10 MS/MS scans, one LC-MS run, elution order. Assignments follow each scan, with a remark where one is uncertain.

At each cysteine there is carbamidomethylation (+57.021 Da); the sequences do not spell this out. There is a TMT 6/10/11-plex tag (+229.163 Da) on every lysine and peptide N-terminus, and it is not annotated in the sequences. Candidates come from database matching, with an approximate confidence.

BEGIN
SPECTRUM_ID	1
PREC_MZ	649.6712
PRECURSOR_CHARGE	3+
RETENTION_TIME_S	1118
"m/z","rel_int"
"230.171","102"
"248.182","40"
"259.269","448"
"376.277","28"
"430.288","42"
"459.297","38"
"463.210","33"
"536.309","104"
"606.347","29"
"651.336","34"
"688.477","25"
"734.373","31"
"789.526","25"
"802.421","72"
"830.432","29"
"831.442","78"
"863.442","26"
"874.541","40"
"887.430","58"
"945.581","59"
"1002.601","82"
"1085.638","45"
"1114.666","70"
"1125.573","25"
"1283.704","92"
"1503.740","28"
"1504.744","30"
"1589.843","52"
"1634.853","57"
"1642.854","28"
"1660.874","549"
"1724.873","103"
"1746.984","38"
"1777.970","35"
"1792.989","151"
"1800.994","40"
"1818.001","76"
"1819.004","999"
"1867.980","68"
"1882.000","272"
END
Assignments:
m/z 376.28: y1
m/z 536.31: y2
m/z 651.34: y3
m/z 874.54: b4
m/z 945.58: b5
m/z 1002.60: b6
m/z 734.37: y4-CH4SO
m/z 1085.64: b7-CH4SO
m/z 688.48: a2
m/z 789.53: a3
m/z 230.17: cleaved tag
Best hit: EKTGAGM(ox)M(ox)DCK
Match probability: 90%
PTMs: oxidation on M7 and oxidation on M8 | Theoretical neutral mass: 1945.9880 Da | Bond coverage: 6 of 10 | Neutral mass: 1945.992 Da

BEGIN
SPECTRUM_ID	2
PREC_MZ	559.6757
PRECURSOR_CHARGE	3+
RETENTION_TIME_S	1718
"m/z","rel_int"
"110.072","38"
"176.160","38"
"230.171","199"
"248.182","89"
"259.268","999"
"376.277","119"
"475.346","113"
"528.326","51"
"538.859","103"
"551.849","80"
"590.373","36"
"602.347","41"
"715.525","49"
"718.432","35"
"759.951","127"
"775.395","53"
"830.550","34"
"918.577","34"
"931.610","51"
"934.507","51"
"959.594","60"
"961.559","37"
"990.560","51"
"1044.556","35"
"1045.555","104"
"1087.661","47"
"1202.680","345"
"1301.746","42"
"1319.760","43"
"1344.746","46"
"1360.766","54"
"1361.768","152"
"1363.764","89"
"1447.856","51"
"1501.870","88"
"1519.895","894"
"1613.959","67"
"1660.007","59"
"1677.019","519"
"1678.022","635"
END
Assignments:
m/z 376.28: y1
m/z 475.35: y2
m/z 590.37: y3
m/z 718.43: y4
m/z 934.51: y6
m/z 830.55: b4
m/z 959.59: b5
m/z 1087.66: b6
m/z 1202.68: b7
m/z 1301.75: b8
m/z 715.53: a3
m/z 1677.02: precursor
m/z 230.17: cleaved tag
m/z 1678.02: precursor+i
Best hit: GKVSEQDVK
Match probability: 99%
PTMs: only the fixed ones | Theoretical neutral mass: 1676.0077 Da | Bond coverage: 6 of 8 | Neutral mass: 1676.005 Da

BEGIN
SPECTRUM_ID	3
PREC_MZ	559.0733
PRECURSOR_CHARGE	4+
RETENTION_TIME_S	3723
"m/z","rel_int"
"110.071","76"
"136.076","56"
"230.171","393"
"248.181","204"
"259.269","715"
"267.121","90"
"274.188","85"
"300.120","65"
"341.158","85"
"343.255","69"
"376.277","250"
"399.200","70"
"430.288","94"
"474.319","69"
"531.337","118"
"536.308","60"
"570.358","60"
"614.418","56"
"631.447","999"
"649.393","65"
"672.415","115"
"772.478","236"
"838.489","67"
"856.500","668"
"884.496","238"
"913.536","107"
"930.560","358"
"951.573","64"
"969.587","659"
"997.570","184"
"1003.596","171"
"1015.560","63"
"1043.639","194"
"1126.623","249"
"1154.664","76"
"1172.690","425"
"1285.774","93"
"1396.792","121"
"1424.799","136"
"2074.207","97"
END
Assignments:
m/z 376.28: y1
m/z 631.45: y3
m/z 930.56: y6
m/z 1043.64: y7
m/z 1172.69: y8
m/z 1285.77: y9
m/z 343.26: b1
m/z 430.29: b2
m/z 672.42: b4
m/z 614.42: y3-NH3
m/z 913.54: y6-NH3
m/z 884.50: b6-CH4SO
m/z 1126.62: b8-CH4SO
m/z 531.34: a3
m/z 300.12: PSD internal
m/z 230.17: cleaved tag
Best hit: ISEIM(ox)EIELPSDVRK
Match probability: 90%
PTMs: oxidation on M5 | Theoretical neutral mass: 2232.2441 Da | Bond coverage: 9 of 14 | Neutral mass: 2232.264 Da

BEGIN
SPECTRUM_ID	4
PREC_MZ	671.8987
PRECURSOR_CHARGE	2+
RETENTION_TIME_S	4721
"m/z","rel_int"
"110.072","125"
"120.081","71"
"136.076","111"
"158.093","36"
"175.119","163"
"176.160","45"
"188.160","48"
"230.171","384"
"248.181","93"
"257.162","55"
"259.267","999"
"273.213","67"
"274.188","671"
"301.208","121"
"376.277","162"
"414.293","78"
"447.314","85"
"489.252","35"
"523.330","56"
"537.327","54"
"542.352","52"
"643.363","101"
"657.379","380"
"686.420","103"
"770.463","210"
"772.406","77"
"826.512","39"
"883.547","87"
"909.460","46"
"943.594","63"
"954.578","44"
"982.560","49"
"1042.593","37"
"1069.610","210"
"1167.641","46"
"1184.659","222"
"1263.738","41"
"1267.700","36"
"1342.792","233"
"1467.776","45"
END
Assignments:
m/z 175.12: y1
m/z 274.19: y2
m/z 686.42: y6
m/z 1042.59: y9
m/z 301.21: b1
m/z 414.29: b2
m/z 542.35: b3
m/z 657.38: b4
m/z 770.46: b5
m/z 883.55: b6
m/z 954.58: b7
m/z 1069.61: b8
m/z 158.09: y1-NH3
m/z 257.16: y2-NH3
m/z 273.21: a1
m/z 1342.79: precursor
m/z 230.17: cleaved tag
Best hit: ALQDLIADVR
Match probability: 99%
PTMs: only the fixed ones | Theoretical neutral mass: 1341.7819 Da | Bond coverage: 9 of 9 | Neutral mass: 1341.783 Da

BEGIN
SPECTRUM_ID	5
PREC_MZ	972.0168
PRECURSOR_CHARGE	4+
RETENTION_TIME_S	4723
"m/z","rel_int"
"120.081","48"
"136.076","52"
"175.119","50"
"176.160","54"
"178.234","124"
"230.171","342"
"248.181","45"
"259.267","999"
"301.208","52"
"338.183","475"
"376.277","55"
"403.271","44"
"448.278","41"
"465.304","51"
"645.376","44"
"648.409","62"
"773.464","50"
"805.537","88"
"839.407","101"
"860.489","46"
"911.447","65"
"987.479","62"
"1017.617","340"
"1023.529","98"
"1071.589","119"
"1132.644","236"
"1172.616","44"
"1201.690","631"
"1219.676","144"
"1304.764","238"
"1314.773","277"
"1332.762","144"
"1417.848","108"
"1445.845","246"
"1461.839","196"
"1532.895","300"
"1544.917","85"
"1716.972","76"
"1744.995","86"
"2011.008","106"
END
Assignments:
m/z 376.28: y1
m/z 1201.69: b7
m/z 1314.77: b8
m/z 1461.84: b9
m/z 1532.90: b10
m/z 1716.97: b12
m/z 645.38: y4-H2O
m/z 1071.59: y8-CH4SO
m/z 120.08: immonium F
m/z 230.17: cleaved tag
Best hit: KAELEGDIFAPSAIAFDEQSATPVEM(ox)SAEK
Match probability: 60%
Alternative assignments: none of these, probability 40%
Neutral mass: 3884.038 Da

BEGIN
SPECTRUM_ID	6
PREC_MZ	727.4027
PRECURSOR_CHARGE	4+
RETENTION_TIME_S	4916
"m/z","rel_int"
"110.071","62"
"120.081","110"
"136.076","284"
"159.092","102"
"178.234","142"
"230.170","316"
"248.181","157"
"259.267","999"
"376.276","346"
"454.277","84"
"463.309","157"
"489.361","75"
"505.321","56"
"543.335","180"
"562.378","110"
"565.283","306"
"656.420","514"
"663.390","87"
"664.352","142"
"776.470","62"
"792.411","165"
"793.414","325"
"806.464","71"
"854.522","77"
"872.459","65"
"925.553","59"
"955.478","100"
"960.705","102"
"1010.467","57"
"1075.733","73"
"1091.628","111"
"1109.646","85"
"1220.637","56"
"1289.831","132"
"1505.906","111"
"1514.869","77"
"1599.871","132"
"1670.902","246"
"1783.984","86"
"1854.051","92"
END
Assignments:
m/z 376.28: y1
m/z 489.36: y2
m/z 565.28: b3
m/z 664.35: b4
m/z 792.41: b5
m/z 955.48: b6
m/z 120.08: immonium F
m/z 136.08: immonium Y
m/z 230.17: cleaved tag
Best hit: GYDVQYVSNFTDVDDKLIK
Match probability: 90%
PTMs: only the fixed ones | Theoretical neutral mass: 2905.5682 Da | Bond coverage: 6 of 18 | Neutral mass: 2905.582 Da

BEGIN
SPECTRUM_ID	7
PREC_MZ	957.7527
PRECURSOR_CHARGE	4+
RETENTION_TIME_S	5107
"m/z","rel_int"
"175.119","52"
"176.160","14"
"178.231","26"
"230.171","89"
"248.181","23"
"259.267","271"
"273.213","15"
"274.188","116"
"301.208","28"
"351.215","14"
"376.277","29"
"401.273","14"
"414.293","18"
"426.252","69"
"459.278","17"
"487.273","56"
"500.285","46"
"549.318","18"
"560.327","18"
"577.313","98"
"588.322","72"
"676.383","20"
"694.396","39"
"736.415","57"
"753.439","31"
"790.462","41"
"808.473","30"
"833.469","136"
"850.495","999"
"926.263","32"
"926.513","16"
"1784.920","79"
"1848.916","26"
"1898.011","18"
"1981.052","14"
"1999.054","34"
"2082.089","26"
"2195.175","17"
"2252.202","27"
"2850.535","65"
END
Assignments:
m/z 175.12: y1
m/z 274.19: y2
m/z 500.29: y4
m/z 753.44: y6
m/z 850.50: y7
m/z 301.21: b1
m/z 487.27: b3
m/z 588.32: b4
m/z 1848.92: b13
m/z 736.42: y6-NH3
m/z 833.47: y7-NH3
m/z 1784.92: b13-CH4SO
m/z 1898.01: b14-CH4SO
m/z 1999.05: b15-CH4SO
m/z 273.21: a1
m/z 459.28: a3
m/z 560.33: a4
m/z 351.22: PPR internal
m/z 577.31: PPRPE internal
m/z 676.38: PPRPEV internal
m/z 230.17: cleaved tag
Best hit: AGETPSM(ox)EQAEKDLTM(ox)LGLSGIIDPPRPEVR
Match probability: 90%
PTMs: oxidation on M7 and oxidation on M16 | Theoretical neutral mass: 3826.9851 Da | Bond coverage: 9 of 30 | Neutral mass: 3826.982 Da

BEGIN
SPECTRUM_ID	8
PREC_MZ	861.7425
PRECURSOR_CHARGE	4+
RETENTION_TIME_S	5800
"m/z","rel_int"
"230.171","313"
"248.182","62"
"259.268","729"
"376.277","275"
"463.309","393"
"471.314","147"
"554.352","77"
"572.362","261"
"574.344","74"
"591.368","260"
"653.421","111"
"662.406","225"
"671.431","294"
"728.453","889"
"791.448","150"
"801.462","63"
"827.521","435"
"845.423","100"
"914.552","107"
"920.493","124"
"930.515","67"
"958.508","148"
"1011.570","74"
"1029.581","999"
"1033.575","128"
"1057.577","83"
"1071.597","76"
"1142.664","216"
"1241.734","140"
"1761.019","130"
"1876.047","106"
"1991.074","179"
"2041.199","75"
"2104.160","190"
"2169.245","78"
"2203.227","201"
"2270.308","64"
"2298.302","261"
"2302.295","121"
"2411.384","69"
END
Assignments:
m/z 376.28: y1
m/z 463.31: y2
m/z 591.37: y3
m/z 662.41: y4
m/z 791.45: y5
m/z 920.49: y6
m/z 1033.58: y7
m/z 1761.02: y11
m/z 1876.05: y12
m/z 1991.07: y13
m/z 2104.16: y14
m/z 2203.23: y15
m/z 2302.30: y16
m/z 471.31: b3
m/z 572.36: b4
m/z 671.43: b5
m/z 728.45: b6
m/z 827.52: b7
m/z 914.55: b8
m/z 1029.58: b9
m/z 1142.66: b10
m/z 1241.73: b11
m/z 2041.20: b16
m/z 2169.25: b17
m/z 2298.30: b18
m/z 2411.38: b19
m/z 574.34: y3-NH3
m/z 554.35: b4-H2O
m/z 653.42: b5-H2O
m/z 1011.57: b9-H2O
m/z 2270.31: a18
m/z 230.17: cleaved tag
Best hit: AGITVGVSDIVVLDDKQEILEEAQSK
Match probability: 99%
PTMs: only the fixed ones | Theoretical neutral mass: 3442.9379 Da | Bond coverage: 23 of 25 | Neutral mass: 3442.941 Da

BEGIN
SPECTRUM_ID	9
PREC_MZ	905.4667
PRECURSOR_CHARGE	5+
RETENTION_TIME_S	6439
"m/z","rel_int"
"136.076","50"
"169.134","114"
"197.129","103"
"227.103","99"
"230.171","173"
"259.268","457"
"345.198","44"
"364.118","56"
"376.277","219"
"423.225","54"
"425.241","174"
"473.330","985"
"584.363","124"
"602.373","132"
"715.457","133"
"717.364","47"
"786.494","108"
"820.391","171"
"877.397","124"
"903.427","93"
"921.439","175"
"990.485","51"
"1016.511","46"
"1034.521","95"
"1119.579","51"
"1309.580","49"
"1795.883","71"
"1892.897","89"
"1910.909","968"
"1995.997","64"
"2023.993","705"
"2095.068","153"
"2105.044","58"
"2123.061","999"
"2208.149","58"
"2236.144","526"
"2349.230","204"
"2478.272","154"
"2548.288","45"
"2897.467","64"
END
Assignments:
m/z 376.28: y1
m/z 473.33: y2
m/z 602.37: y3
m/z 715.46: y4
m/z 786.49: y5
m/z 345.20: b1
m/z 820.39: b6
m/z 921.44: b7
m/z 1034.52: b8
m/z 1309.58: b10
m/z 1795.88: b12
m/z 1910.91: b13
m/z 2023.99: b14
m/z 2123.06: b15
m/z 2236.14: b16
m/z 2349.23: b17
m/z 2478.27: b18
m/z 584.36: y3-H2O
m/z 903.43: b7-H2O
m/z 1016.51: b8-H2O
m/z 1892.90: b13-H2O
m/z 2105.04: b15-H2O
m/z 2548.29: b19-NH3
m/z 1996.00: a14
m/z 2095.07: a15
m/z 2208.15: a16
m/z 169.13: PV-CO internal
m/z 197.13: PV internal
m/z 227.10: PE internal
m/z 364.12: ESM(ox) internal
m/z 423.23: PEPV internal
m/z 425.24: PVID internal
m/z 717.36: DEKD internal
m/z 230.17: cleaved tag
Best hit: DTTTGDTLCDEKDLVILESM(ox)EFPEPVIDVAIEPK
Match probability: 90%
PTMs: oxidation on M20 | Theoretical neutral mass: 4522.3207 Da | Bond coverage: 17 of 33 | Neutral mass: 4522.297 Da

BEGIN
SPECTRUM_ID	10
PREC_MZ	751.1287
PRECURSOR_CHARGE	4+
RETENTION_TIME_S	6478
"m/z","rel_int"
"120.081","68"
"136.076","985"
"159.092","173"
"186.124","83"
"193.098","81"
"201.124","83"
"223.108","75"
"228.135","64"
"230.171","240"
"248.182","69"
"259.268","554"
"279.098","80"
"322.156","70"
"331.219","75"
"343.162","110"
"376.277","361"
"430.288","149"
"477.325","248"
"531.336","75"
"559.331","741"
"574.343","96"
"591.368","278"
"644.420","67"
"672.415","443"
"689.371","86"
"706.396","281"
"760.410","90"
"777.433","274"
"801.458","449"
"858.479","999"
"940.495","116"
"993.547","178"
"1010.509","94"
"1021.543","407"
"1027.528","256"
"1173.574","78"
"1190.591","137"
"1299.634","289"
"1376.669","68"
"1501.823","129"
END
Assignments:
m/z 376.28: y1
m/z 477.33: y2
m/z 591.37: y3
m/z 706.40: y4
m/z 777.43: y5
m/z 940.50: y6
m/z 1027.53: y7
m/z 1190.59: y8
m/z 1376.67: y9
m/z 331.22: b1
m/z 430.29: b2
m/z 559.33: b3
m/z 672.42: b4
m/z 801.46: b5
m/z 858.48: b6
m/z 1021.54: b7
m/z 1299.63: b9
m/z 574.34: y3-NH3
m/z 689.37: y4-NH3
m/z 760.41: y5-NH3
m/z 1010.51: y7-NH3
m/z 1173.57: y8-NH3
m/z 531.34: a3
m/z 644.42: a4
m/z 993.55: a7
m/z 228.14: IN internal
m/z 279.10: YD internal
m/z 343.16: DIN internal
m/z 136.08: immonium Y
m/z 159.09: immonium W
m/z 230.17: cleaved tag
Best hit: TVEIEGYYDINVWYSYADNTK
Match probability: 99%
PTMs: only the fixed ones | Theoretical neutral mass: 3000.4799 Da | Bond coverage: 17 of 20 | Neutral mass: 3000.486 Da

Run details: The sample was taken from Bacillus subtilis PY79. Experimental condition: strain: PY79; material: mature spores; extract: high pH reversed-phase peptide fraction; fraction: 4. The peptides result from digestion with trypsin. Tandem mass spectra were obtained on Orbitrap Fusion.